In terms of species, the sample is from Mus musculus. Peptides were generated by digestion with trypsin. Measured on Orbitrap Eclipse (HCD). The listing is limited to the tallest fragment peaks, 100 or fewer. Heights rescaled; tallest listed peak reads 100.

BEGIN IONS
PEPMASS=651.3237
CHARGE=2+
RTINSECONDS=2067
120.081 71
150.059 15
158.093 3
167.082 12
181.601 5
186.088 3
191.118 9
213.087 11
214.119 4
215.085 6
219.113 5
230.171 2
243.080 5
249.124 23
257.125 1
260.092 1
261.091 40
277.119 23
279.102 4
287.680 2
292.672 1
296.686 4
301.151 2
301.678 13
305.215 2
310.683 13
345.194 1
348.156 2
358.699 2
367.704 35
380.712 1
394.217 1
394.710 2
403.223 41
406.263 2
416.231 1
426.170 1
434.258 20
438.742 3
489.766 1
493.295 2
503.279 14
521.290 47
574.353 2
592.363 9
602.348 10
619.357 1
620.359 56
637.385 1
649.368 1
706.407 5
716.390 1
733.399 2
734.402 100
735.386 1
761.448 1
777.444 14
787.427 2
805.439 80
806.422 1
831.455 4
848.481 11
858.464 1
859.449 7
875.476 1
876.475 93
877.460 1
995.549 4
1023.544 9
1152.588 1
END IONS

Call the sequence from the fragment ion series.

In neutral form, the 2+ precursor at m/z 651.3237 has a mass of 1300.633 Da.

y ladder as read from the C-terminus, with water plus a proton (19.018) as the base:
y1 150.059: +131.041 = M
y2 279.102: +129.043 = E
y3 426.170: +147.068 = F
Going from the last y ion to the whole peptide (MH+): 875.47 = an unread stretch

b series from the N-terminal end, starting value H+ (1.007):
b1 434.258: +433.251 = E with the terminal +304.21
b2 521.290: +87.032 = S
b3 620.359: +99.069 = V
b4 734.402: +114.043 = N
b5 805.439: +71.037 = A
b6 876.475: +71.036 = A
b7 1023.544: +147.069 = F
b8 1152.588: +129.044 = E
Difference between MH+ less water and the last b ion: 131.04 = M

The peptide comes out as [TMTpro]-ESVNAAFEM, calculated mass 1300.629 Da.

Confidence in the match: firm
Peak labels: immonium F (120.081); y1 (150.059); internal-NA-CO (158.093); internal-NA (186.088); internal-AF-CO (191.118); internal-VN (214.119); internal-AF (219.113); internal-FE-CO (249.124); internal-NAA (257.125); y2-H2O (261.091); internal-FE (277.119); y2 (279.102); internal-SVN (301.151); whole tag (305.215); internal-AFE (348.156); a1 (406.263); y3 (426.170); b1 (434.258); a2 (493.295); b2-H2O (503.279); b2 (521.290); a3 (592.363); b3-H2O (602.348); b3 (620.359); a4 (706.407); b4-H2O (716.390); b4 (734.402); a5 (777.444); b5-H2O (787.427); b5 (805.439); a6 (848.481); b6-H2O (858.464); b6-NH3 (859.449); b6 (876.475); a7 (995.549); b7 (1023.544); b8 (1152.588)